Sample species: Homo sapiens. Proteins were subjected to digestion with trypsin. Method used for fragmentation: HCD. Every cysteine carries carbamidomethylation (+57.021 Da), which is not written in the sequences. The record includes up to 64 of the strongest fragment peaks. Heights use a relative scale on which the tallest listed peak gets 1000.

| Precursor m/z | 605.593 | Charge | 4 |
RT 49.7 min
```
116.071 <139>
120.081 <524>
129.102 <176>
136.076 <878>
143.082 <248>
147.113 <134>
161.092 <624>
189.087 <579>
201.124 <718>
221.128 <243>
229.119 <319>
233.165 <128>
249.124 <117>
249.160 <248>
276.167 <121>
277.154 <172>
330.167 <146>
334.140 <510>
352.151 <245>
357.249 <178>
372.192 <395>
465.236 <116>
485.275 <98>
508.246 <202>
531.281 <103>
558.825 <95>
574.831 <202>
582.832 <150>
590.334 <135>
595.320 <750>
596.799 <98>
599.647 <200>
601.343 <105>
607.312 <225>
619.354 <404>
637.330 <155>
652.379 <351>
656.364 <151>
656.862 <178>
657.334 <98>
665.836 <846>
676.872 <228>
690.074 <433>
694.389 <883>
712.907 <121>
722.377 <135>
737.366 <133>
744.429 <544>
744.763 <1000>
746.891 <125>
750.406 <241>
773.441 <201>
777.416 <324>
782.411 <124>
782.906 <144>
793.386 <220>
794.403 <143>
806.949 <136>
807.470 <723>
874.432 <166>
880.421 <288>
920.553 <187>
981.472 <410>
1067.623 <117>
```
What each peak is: 147.113 = y1 +K | 595.320 = y4 +YRE | 694.389 = y5 +V | 807.470 = y6 +L | 920.553 = y7 +L | 1067.623 = y8 +F | 619.354 = y15+++ | 652.379 = y16+++ +V | 690.074 = y17+++ +L | 744.429 = y18+++ +Y | 773.441 = y19+++ +S | 189.087 = b2 +TS | 352.151 = b3 +Y | 465.236 = b4 +L | 676.872 = b12++ | 750.406 = b13++ +F | 806.949 = b14++ +L | 129.102 = y1-H2O | 334.140 = b3-H2O | 161.092 = a2 | 601.343 = precursor-NH3++++ | 249.160 = int YL-CO | 277.154 = int YL | 120.081 = imm F | 136.076 = imm Y | 744.763 = y18+++ 13C
Candidates, best first:
* TSYLVLRPHDVAFLLVYREK 99%
Modified residues: none
Formula: C114H179N29O29
Share of listed intensity explained: 57%
Protein: Disintegrin and metalloproteinase domain-containing protein 2 (ADAM2, Q99965)
Location: 255-274
Species: Homo sapiens
Observed mass: 2418.343 Da